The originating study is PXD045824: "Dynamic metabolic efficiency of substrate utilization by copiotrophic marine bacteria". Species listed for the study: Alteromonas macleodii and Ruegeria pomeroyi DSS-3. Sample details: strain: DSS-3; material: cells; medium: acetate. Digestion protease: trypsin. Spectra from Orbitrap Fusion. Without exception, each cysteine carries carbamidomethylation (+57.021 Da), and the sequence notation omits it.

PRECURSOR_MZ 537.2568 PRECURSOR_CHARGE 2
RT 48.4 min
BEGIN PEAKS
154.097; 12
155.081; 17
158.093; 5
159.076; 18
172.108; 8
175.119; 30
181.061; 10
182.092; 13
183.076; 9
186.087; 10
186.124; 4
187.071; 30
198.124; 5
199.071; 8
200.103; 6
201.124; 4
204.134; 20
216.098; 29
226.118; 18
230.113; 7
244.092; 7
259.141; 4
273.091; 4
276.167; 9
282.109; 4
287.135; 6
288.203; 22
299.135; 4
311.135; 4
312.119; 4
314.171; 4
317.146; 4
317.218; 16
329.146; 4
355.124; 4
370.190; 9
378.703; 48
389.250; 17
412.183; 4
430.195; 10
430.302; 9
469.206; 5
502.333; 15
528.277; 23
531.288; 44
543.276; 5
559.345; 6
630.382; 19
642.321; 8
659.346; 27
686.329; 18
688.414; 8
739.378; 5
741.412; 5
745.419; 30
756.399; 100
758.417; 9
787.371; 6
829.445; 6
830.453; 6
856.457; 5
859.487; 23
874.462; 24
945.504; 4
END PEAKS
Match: DAMPQGGEIR
How sure: firm, 99%
Modified residues: none
Molecular formula: C43H72N14O16S
Intensity explained: 45%
Backbone bonds with an ion: 6 of 9
Protein: histidine kinase (SPO2036, Q5LRT8)
Location: 522-531
Stretches of unproven order: D1-A2, G6-E8
Peak assignments: 158.093 (y1-NH3+); 159.076 (a2+); 175.119 (y1+); 186.087 (int. QG); 187.071 (b2+); 198.124 (int. PQ-CO); 226.118 (int. PQ); 244.092 (int. GGE); 288.203 (y2+); 370.190 (y7-NH3++); 378.703 (y7++); 469.206 (int. PQGGE); 531.288 (y5+); 642.321 (y6-NH3+); 659.346 (y6+); 739.378 (y7-NH3+); 756.399 (y7+)
Further peaks fit a co-eluting peptide: SQTQAEILGK, 2+, precursor 537.79. Ions: 204.134 (y2+); 216.098 (b2+); 317.146 (b3+); 317.218 (y3+); 430.302 (y4+); 559.345 (y5+); 630.382 (y6+); 859.487 (y8+)